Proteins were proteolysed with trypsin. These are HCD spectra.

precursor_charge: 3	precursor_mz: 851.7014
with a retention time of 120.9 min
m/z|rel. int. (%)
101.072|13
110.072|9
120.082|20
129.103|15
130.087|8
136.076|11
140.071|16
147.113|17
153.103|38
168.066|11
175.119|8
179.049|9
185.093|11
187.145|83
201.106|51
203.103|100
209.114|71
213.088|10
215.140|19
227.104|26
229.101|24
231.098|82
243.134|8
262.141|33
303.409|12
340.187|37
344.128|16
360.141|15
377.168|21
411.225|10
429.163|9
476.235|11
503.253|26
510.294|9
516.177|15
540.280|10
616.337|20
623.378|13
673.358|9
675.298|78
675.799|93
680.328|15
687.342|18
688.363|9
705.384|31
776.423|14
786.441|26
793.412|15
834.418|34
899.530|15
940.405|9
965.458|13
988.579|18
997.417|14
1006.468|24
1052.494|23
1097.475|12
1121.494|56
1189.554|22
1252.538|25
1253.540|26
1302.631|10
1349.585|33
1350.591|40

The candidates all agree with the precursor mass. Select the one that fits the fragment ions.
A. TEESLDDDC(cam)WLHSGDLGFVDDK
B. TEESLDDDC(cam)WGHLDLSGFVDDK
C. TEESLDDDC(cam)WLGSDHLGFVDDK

A
Compare the matched b and y ions: 14 for A, 10 for B and 12 for C.

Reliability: 99%
Labelled peaks: 110.072 -> immonium H | 120.082 -> immonium F | 129.103 -> y1-18 | 130.087 -> y1-17 | 147.113 -> y1 | 203.103 -> a2 | 213.088 -> b2-18 | 231.098 -> b2 | 262.141 -> y2 | 360.141 -> b3 | 377.168 -> y3 | 429.163 -> b4-18 | 476.235 -> y4 | 680.328 -> y6 | 793.412 -> y7 | 965.458 -> y9 | 997.417 -> y17^2 | 1052.494 -> y10 | 1097.475 -> y19^2 | 1189.554 -> y11 | 1302.631 -> y12